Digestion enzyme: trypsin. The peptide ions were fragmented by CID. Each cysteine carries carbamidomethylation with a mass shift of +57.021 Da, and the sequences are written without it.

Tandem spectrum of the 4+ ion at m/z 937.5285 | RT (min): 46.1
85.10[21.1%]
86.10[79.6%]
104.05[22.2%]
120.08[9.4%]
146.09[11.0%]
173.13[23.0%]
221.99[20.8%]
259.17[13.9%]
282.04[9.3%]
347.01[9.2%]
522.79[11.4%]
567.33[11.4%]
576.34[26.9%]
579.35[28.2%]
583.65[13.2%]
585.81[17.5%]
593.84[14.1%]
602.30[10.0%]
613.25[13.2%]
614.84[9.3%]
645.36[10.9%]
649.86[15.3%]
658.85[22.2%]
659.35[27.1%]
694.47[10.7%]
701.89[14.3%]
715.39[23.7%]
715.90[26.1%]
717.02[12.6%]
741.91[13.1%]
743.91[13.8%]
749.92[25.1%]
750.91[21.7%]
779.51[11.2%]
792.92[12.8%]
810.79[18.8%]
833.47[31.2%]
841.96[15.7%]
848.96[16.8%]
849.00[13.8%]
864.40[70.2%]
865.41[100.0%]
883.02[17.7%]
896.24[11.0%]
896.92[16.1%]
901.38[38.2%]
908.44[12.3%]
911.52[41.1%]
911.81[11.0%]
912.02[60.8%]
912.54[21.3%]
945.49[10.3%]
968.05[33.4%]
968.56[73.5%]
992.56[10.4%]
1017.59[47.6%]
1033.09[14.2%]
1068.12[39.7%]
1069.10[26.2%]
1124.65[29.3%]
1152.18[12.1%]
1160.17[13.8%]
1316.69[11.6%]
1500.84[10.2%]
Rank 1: MFELLVKGVHETLVAQRVVPALITLSSDPEISVR (confidence 60%)
Measured neutral mass: 3746.085 Da
Assigned peaks: 86.10 [imm. L/I]; 104.05 [imm. M]; 120.08 [imm. F]; 602.30 [y11^2]; 658.85 [y12^2]; 659.35 [y12^2 isotope]; 715.39 [y13^2]; 741.91 [y14-18^2]; 750.91 [y14^2]; 848.96 [y16^2]; 968.05 [y18-17^2]; 968.56 [y18-17^2 isotope]; 1017.59 [b9]; 1316.69 [y12]; 1500.84 [y14]